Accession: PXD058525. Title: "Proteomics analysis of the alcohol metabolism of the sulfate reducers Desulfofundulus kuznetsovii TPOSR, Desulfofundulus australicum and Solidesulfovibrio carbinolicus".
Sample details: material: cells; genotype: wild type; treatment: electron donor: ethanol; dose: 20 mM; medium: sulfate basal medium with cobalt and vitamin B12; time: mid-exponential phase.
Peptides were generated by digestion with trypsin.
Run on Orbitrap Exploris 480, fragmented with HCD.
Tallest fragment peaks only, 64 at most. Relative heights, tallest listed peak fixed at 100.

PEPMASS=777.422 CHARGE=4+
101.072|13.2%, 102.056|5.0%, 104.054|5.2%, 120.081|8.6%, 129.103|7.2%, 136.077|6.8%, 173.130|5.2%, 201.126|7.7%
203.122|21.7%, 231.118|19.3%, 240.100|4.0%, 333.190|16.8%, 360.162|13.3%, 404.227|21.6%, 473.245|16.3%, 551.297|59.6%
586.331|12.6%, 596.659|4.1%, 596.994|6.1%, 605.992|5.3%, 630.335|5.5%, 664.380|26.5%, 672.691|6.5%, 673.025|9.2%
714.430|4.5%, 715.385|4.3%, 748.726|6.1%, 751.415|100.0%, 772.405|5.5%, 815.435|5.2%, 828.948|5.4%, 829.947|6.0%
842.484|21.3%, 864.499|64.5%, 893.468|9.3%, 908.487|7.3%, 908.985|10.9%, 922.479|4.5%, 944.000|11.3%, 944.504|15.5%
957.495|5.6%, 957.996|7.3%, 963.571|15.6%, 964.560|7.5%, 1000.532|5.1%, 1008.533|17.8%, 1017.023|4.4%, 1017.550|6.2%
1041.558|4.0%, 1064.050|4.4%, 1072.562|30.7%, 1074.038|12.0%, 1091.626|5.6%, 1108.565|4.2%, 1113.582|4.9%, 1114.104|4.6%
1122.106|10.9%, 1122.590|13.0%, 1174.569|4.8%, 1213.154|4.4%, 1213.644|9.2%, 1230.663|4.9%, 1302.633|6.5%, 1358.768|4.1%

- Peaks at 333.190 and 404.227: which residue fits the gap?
  A gap of 71.037 fits alanine (A), residue mass 71.037.

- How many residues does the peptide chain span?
  27 residues in total.

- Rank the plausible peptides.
  MVELLKQPQYKPM(ox)NVAEQVISLFAGTR
How sure: near certain

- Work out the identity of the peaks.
  101.072 imm(Q) | 102.056 imm(E) | 104.054 imm(M) | 120.081 imm(F) | 136.077 imm(Y) | 173.130 int IS-CO | 201.126 int IS | 203.122 a2 | 231.118 b2 | 333.190 y3 | 360.162 b3 | 404.227 y4 | 473.245 b4 | 551.297 y5 | 586.331 b5 | 605.992 b15+++ | 664.380 y6 | 672.691 b17+++ | 673.025 b17+++ isotope | 714.430 b6 | 751.415 y7 | 842.484 b7 | 864.499 y8 | 908.487 b15++ | 908.985 b15++ isotope | 944.000 b16++ | 944.504 b25+++ | 963.571 y9 | 1008.533 b17++ | 1064.050 b18-NH3++ | 1072.562 b18++ | 1091.626 y10 | 1113.582 b19-NH3++ | 1213.154 b21-H2O++ | 1213.644 b10-NH3 | 1230.663 b10 | 1358.768 b11

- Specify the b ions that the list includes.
  b2, b3, b4, b5, b6, b7, b10, b11, b15, b16, b17, b18 and b25.

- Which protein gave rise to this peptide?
  ATP synthase subunit alpha (atpA, A0A4P6HP40, Solidesulfovibrio carbinolicus), residues 416 to 442.

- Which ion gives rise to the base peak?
  The signal at m/z 751.415 corresponds to y7, namely the last 7 residues (SLFAGTR), charge 1+.

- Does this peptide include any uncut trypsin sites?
  Cleavage was missed after K6, for a total of 1.